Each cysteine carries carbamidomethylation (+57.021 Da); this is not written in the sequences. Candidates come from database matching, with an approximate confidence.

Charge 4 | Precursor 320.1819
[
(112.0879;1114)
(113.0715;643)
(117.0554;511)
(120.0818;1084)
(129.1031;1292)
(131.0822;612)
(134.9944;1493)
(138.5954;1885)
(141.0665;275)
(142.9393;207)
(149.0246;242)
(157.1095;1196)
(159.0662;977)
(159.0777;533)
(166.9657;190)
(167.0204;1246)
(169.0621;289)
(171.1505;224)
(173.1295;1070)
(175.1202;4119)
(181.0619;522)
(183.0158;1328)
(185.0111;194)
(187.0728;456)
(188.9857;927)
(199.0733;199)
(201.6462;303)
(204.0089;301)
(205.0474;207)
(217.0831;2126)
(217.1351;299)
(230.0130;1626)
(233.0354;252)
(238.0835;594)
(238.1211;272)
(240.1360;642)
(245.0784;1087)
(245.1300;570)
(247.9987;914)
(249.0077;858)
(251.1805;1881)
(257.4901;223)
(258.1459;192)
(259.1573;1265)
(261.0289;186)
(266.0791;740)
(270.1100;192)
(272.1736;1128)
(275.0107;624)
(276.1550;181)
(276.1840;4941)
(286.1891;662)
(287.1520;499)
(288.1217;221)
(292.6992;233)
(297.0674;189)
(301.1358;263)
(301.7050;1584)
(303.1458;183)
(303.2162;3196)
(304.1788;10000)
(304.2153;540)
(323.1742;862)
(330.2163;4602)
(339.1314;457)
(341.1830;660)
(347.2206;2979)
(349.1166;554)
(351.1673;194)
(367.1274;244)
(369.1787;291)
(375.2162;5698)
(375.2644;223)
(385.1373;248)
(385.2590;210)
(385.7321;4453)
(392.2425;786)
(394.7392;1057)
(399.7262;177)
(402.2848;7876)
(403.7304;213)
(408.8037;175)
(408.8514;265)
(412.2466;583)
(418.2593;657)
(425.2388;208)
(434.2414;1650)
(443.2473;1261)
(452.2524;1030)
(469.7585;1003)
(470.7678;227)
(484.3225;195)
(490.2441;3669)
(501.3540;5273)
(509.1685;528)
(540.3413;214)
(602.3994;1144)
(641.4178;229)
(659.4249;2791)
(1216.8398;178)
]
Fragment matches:
y1 175.1202
y2 303.2162
y3 402.2848
y3++ 201.6462
y4 501.3540
y4++ 251.1805
y5 602.3994
y5++ 301.7050
y6 659.4249
y6++ 330.2163
y7++ 394.7392
y8++ 452.2524
b2 304.1788
b3 375.2162
b4 490.2441
y1-H2O 157.1095
y2-NH3 286.1891
y3-NH3 385.2590
y4-NH3 484.3225
y5-H2O++ 292.6992
y6-H2O 641.4178
y7-H2O++ 385.7321
y8-H2O++ 443.2473
b2-NH3 287.1520
a2 276.1840
a3 347.2206
internal GT-CO 131.0822
internal GT-H2O 141.0665
internal GT 159.0777
internal AD 187.0728
internal DE-CO 217.0831
internal GTV-H2O 240.1360
internal DE 245.0784
internal GTV 258.1459
internal EGT-H2O 270.1100
internal EGT 288.1217
immonium R-NH3 112.0879
immonium F 120.0818
Top hit: RFADEGTVVKR
Confidence: confident, 99%
Alternative assignments: none
Modifications: none
Molecular formula: C55H92N18O17
Theoretical neutral mass: 1276.6888 Da
Intensity explained: 69%
Cleavages seen: 9 of 10

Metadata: Material from Homo sapiens was analysed. The proteins underwent trypsin digestion. MS2 fragmentation method: HCD.